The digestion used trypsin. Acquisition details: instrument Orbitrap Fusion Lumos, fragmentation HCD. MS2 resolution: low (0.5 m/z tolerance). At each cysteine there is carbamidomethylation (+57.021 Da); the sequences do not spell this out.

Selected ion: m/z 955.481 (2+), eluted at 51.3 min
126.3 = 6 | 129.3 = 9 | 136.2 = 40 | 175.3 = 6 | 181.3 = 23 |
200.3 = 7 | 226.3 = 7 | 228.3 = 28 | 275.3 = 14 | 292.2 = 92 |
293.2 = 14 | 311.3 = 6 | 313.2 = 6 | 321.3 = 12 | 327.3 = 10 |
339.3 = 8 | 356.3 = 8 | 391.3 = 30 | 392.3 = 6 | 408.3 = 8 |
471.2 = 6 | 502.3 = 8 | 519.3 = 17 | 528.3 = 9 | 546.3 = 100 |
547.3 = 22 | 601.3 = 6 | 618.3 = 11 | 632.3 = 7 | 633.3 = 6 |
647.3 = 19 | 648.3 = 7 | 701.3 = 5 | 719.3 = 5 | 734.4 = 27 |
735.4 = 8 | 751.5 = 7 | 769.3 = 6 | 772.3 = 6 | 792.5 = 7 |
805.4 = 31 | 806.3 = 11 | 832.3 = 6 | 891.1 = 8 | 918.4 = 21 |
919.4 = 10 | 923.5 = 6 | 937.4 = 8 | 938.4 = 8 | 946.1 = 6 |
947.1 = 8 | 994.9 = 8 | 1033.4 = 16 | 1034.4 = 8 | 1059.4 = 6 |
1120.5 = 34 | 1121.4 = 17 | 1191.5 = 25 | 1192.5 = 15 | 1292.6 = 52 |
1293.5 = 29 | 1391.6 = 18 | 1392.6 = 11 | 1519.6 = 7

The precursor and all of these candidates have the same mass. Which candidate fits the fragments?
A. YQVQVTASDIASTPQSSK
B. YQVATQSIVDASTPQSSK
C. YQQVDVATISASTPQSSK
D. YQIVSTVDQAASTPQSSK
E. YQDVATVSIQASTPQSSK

A, sequence YQVQVTASDIASTPQSSK. Number of matched b and y ions: 17 for A, 9 for B, 8 for C, 8 for D and 6 for E.

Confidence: secure
What each peak is: 321.3 -> y3, 546.3 -> y5, 647.3 -> y6, 734.4 -> y7, 805.4 -> y8, 918.4 -> y9, 1033.4 -> y10, 1120.5 -> y11, 1191.5 -> y12, 1292.6 -> y13, 1391.6 -> y14, 1519.6 -> y15, 292.2 -> b2, 391.3 -> b3, 519.3 -> b4, 618.3 -> b5, 719.3 -> b6, 528.3 -> y5-H2O, 751.5 -> y15-H2O++, 275.3 -> b2-NH3, 502.3 -> b4-NH3, 601.3 -> b5-NH3, 701.3 -> b6-H2O, 772.3 -> b7-H2O, 392.3 -> b3 M+1, 547.3 -> y5 M+1, 648.3 -> y6 M+1, 735.4 -> y7 M+1, 806.3 -> y8 M+1, 919.4 -> y9 M+1, 1034.4 -> y10 M+1, 1121.4 -> y11 M+1, 1192.5 -> y12 M+1, 1293.5 -> y13 M+1, 1392.6 -> y14 M+1